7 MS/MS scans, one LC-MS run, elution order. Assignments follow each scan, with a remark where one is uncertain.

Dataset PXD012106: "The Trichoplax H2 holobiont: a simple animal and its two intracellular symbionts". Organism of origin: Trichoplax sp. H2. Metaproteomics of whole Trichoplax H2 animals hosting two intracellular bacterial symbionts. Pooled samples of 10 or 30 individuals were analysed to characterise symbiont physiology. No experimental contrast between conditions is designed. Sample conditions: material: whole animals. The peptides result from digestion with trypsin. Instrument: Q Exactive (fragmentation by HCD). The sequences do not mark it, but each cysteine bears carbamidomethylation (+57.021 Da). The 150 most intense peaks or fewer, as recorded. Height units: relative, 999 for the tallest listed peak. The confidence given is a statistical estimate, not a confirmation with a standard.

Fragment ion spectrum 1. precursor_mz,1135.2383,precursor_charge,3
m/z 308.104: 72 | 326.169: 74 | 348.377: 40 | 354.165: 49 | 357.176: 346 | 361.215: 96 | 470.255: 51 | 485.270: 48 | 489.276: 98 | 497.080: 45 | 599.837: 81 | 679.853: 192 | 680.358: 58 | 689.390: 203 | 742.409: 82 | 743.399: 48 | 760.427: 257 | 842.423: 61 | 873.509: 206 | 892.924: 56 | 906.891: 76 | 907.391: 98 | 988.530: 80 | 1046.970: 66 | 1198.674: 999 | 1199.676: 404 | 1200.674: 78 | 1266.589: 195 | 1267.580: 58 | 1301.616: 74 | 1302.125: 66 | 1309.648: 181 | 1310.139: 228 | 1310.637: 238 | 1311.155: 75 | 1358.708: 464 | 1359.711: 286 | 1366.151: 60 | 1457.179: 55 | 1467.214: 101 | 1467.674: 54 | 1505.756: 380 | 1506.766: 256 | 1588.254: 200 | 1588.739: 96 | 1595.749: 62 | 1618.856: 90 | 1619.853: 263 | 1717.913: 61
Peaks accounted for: 361.22 y(3); 489.28 y(4); 689.39 y(6); 760.43 y(7); 873.51 y(8); 988.53 y(9); 1198.67 y(11); 599.84 y(11)(2+); 1358.71 y(12); 679.85 y(12)(2+); 1505.76 y(13); 1618.86 y(14); 1717.91 y(15); 485.27 b(5); 842.42 b(8); 742.41 y(7)-18; 743.40 y(7)-17; 308.10 int(FC); 326.17 int(PLD); 470.26 int(DIIQ); 680.36 y(12)(2+) M+1; 1199.68 y(11) M+1; 1200.67 y(11) M+2; 1359.71 y(12) M+1; 1506.77 y(13) M+1
Possible identities: {"GKEAVEDIIQQSGN(deam)SEVIFCPLDLASLQSVR": "tentative", "GKEAVEDIIQQ(deam)SGNSEVIFCPLDLASLQSVR": "speculative", "GKEAVEDIIQ(deam)QSGNSEVIFCPLDLASLQSVR": "speculative", "GKEAVEDIIQQSGNSEVIFCPLDLASLQSVR at M+1": "speculative"}
A deamidated peptide is hard to tell from a heavier isotope of the unmodified one.
Protein match: Retinol dehydrogenase 13 (TRIADDRAFT_37121, B3RKK3)

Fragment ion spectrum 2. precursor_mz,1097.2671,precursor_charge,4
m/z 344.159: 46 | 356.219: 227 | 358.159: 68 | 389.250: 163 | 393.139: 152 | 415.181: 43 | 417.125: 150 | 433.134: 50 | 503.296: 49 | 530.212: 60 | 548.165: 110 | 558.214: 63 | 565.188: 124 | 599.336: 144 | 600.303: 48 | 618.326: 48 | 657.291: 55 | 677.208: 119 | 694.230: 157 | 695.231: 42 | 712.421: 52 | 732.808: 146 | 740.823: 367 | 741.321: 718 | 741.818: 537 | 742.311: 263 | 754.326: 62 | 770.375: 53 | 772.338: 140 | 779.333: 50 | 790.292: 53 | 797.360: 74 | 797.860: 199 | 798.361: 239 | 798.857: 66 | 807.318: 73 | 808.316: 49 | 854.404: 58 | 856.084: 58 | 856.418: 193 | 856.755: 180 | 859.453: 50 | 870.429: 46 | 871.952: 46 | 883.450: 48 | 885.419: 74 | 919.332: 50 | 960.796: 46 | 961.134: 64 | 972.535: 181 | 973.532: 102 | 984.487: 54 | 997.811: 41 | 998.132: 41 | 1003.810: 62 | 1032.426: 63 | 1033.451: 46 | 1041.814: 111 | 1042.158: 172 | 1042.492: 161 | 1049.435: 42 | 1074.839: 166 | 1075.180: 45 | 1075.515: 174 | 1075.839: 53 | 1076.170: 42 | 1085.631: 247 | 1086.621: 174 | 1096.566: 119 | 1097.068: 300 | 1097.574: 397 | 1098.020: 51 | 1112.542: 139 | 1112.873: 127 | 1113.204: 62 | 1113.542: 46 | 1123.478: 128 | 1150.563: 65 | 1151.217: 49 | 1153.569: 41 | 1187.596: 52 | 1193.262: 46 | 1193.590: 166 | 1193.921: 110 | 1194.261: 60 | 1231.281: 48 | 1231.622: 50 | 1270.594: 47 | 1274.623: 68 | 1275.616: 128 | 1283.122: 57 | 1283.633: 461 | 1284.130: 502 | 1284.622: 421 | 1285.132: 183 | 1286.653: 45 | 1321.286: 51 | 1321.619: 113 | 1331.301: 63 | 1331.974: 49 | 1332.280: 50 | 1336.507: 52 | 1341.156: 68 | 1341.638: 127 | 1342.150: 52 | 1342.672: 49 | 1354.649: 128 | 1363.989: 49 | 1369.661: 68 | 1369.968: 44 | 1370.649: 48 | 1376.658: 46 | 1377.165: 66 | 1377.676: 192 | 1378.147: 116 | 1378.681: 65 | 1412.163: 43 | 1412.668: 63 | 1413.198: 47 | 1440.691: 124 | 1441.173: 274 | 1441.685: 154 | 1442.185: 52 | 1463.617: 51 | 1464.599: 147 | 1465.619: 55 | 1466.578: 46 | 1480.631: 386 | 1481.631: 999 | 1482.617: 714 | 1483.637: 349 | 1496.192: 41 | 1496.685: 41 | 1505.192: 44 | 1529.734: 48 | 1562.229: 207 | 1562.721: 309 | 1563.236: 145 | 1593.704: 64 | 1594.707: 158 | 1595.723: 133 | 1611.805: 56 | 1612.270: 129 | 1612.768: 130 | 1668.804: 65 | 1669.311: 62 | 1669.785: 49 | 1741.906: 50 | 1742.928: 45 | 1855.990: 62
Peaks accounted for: 389.25 y(3); 503.30 y(4); 618.33 y(5); 1123.48 y(9); 1481.63 y(12); 741.32 y(12)(2+); 1594.71 y(13); 797.86 y(13)(2+); 854.40 y(14)(2+); 1153.57 y(19)(2+); 1283.63 y(21)(2+); 856.08 y(21)(3+); 1341.16 y(22)(2+); 1376.66 y(23)(2+); 1412.16 y(24)(2+); 1440.69 y(25)(2+); 960.80 y(25)(3+); 1562.23 y(27)(2+); 1041.81 y(27)(3+); 1074.84 y(28)(3+); 1112.54 y(29)(3+); 1193.26 y(31)(3+); 1331.30 y(35)(3+); 1369.66 y(36)(3+); 393.14 b(3); 565.19 b(5); 694.23 b(6); 807.32 b(7); 1049.44 b(9); 1464.60 y(12)-17; 732.81 y(12)-17(2+); 1274.62 y(21)-18(2+); 1496.19 y(26)-17(2+); 433.13 b(4)-17; 548.17 b(5)-17; 677.21 b(6)-17; 790.29 b(7)-17; 919.33 b(8)-17; 1032.43 b(9)-17; 356.22 int(IEL); 358.16 int(DEI); 415.18 int(GDEI); 417.13 int(DGDE); 695.23 b(6) M+1; 741.82 y(12)(2+) M+1; 798.36 y(13)(2+) M+1; 798.86 y(13)(2+) M+2; 808.32 b(7) M+1; 856.42 y(21)(3+) M+1; 856.76 y(21)(3+) M+2; 961.13 y(25)(3+) M+1; 1075.18 y(28)(3+) M+1; 1075.52 y(28)(3+) M+2; 1112.87 y(29)(3+) M+1; 1113.20 y(29)(3+) M+2; 1113.54 y(29)(3+) M+3; 1193.59 y(31)(3+) M+1; 1193.92 y(31)(3+) M+2; 1194.26 y(31)(3+) M+3; 1284.13 y(21)(2+) M+1; 1284.62 y(21)(2+) M+2; 1285.13 y(21)(2+) M+3; 1377.17 y(23)(2+) M+1; 1377.68 y(23)(2+) M+2; 1412.67 y(24)(2+) M+1; 1496.69 y(26)-17(2+) M+1; 1562.72 y(27)(2+) M+1; 1563.24 y(27)(2+) M+2; 1595.72 y(13) M+1
Possible identities: {"NYDGDEIELLVDQGAADPYLKDELLLPNFCNACN(deam)NNKK at M+2": "tentative", "NYDGDEIELLVDQGAADPYLKDELLLPNFCN(deam)ACNNNKK at M+2": "speculative", "NYDGDEIELLVDQGAADPYLKDELLLPNFCNACNN(deam)NKK at M+2": "speculative"}
Protein match: S-formylglutathione hydrolase (TRIADDRAFT_20067, B3RKR2)

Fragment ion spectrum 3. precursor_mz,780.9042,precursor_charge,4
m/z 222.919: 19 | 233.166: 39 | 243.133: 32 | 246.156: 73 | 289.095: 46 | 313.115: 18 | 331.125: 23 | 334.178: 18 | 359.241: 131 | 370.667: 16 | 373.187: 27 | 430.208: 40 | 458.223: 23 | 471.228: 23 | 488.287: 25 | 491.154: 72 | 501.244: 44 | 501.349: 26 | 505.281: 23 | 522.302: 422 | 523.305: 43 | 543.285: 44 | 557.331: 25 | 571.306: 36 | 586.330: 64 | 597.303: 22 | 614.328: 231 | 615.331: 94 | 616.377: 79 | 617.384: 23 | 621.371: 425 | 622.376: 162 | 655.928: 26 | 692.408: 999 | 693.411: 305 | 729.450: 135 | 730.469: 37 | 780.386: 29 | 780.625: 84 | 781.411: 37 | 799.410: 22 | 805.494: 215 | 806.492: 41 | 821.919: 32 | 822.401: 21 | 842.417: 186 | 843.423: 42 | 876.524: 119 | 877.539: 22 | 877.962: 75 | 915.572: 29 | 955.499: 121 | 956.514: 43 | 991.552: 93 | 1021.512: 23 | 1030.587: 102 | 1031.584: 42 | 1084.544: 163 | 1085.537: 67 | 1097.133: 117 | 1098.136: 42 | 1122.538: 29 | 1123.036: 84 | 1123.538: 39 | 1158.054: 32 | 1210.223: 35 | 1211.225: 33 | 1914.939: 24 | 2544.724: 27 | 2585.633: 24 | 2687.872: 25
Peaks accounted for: 246.16 y(2); 359.24 y(3); 522.30 y(4); 621.37 y(5); 692.41 y(6); 805.49 y(7); 876.52 y(8); 991.55 y(9); 373.19 b(4); 501.24 b(5); 614.33 b(6); 842.42 b(8); 955.50 b(9); 1084.54 b(10); 1021.51 b(18)(2+); 1122.54 b(20)(2+); 1158.05 b(21)(2+); 505.28 y(4)-17; 597.30 b(6)-17; 586.33 a(6); 243.13 int(LE); 289.10 int(CQ); 313.12 int(QSD-18); 331.13 int(QSD); 334.18 int(AVY); 430.21 int(PFGQ); 458.22 int(VDDK); 471.23 int(PMLE); 491.15 int(CQSD); 523.31 y(4) M+1; 615.33 b(6) M+1; 622.38 y(5) M+1; 693.41 y(6) M+1; 806.49 y(7) M+1; 843.42 b(8) M+1; 1123.04 b(20)(2+) M+1; 1123.54 b(20)(2+) M+2
Possible identities: {"APFGQLPMLEVDDKVLCQSDAIAVYLAR at M+1": "firm"}
Theoretical neutral mass: 3118.5831 Da

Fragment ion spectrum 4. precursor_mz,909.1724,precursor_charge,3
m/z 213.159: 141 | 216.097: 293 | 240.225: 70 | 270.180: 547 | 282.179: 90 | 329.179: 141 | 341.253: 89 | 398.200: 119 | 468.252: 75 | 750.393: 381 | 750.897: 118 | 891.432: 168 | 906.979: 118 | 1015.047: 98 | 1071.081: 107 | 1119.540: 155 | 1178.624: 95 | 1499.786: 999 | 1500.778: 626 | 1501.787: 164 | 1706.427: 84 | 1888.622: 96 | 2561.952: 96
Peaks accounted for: 891.43 y(7); 1119.54 y(9); 1499.79 y(13); 750.39 y(13)(2+); 1071.08 y(19)(2+); 1178.62 y(21)(2+); 213.16 b(2); 270.18 b(3); 216.10 int(SQ); 282.18 int(LPA); 329.18 int(SQL); 750.90 y(13)(2+) M+1; 1500.78 y(13) M+1; 1501.79 y(13) M+2
Possible identities: {"VIGVSQLSQSLLPAIVDLAEDSKWR at M+1": "good"}
Theoretical neutral mass: 2723.4858 Da
Protein match: Phosphatase PP2A regulatory subunit A/Splicing factor 3B subunit 1-like HEAT repeat domain-containing protein (TRIADDRAFT_35913, B3RW79)

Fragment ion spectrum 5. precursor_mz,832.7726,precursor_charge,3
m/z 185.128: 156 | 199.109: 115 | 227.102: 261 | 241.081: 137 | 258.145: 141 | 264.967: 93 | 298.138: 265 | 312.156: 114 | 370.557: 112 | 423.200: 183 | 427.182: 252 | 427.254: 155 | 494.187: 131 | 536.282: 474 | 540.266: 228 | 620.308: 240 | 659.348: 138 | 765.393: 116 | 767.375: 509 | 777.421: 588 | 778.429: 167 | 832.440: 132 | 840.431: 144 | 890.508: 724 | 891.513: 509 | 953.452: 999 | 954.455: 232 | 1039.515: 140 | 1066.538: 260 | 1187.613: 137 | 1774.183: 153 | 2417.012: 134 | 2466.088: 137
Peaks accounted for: 620.31 y(5); 767.38 y(6); 953.45 y(7); 1066.54 y(8); 423.20 b(4); 536.28 b(5); 777.42 b(7); 890.51 b(8); 258.15 y(2)-18; 832.44 parent(3+); 185.13 int(LA); 199.11 int(PE-28); 227.10 int(PE); 298.14 int(PEA); 427.18 int(PEAE); 427.25 int(AELI); 494.19 int(WFC); 540.27 int(PEAEL); 778.43 b(7) M+1; 891.51 b(8) M+1; 954.46 y(7) M+1
Possible identities: {"DGHLILQLPEAELIWFCLAEK at M+1": "good"}
Theoretical neutral mass: 2494.2930 Da
Protein match: ubiquitinyl hydrolase 1 (TRIADDRAFT_59589, B3S5E7)

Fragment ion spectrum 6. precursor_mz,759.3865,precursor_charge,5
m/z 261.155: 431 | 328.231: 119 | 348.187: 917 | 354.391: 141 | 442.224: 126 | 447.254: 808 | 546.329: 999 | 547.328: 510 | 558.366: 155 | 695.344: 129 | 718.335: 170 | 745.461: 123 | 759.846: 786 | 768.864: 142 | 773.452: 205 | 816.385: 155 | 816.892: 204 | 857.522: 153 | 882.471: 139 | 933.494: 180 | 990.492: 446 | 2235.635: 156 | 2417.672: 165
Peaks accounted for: 261.16 y(3); 348.19 y(4); 447.25 y(5); 546.33 y(6); 773.45 y(8); 933.49 y(9); 990.49 y(10); 718.34 b(13)(2+); 768.86 b(14)(2+); 816.39 b(15)-18(2+); 816.89 b(15)-17(2+); 547.33 y(6) M+1
Possible identities: {"SADELLEFSKGEETILEAQIQAIANTGCNIVVSGGK at M+1": "good"}
Theoretical neutral mass: 3790.8935 Da
Protein match: T-complex protein 1 subunit theta (TRIADDRAFT_25783, B3RYD2)

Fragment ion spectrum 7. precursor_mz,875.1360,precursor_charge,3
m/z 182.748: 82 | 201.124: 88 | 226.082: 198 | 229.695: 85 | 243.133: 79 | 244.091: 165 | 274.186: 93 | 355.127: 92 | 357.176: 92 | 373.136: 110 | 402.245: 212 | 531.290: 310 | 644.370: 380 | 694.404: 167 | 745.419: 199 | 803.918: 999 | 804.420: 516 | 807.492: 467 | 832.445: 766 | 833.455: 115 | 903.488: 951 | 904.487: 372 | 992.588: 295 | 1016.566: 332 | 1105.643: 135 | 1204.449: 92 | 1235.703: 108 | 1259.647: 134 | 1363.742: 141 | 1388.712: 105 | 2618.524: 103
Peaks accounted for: 274.19 y(2); 402.25 y(3); 531.29 y(4); 644.37 y(5); 745.42 y(6); 832.45 y(7); 903.49 y(8); 1016.57 y(9); 1259.65 y(11); 1388.71 y(12); 694.40 b(6); 807.49 b(7); 992.59 b(9); 1105.64 b(10); 1363.74 b(12); 226.08 int(EN-18); 243.13 int(EL); 244.09 int(EN); 357.18 int(NLE); 373.14 int(EEN); 833.46 y(7) M+1; 904.49 y(8) M+1
Possible identities: {"LPLQELIANLEENELASTIEQVR at M+1": "firm"}
Theoretical neutral mass: 2621.3912 Da
Protein match: Transmembrane protein 214 (TRIADDRAFT_58240, B3S190)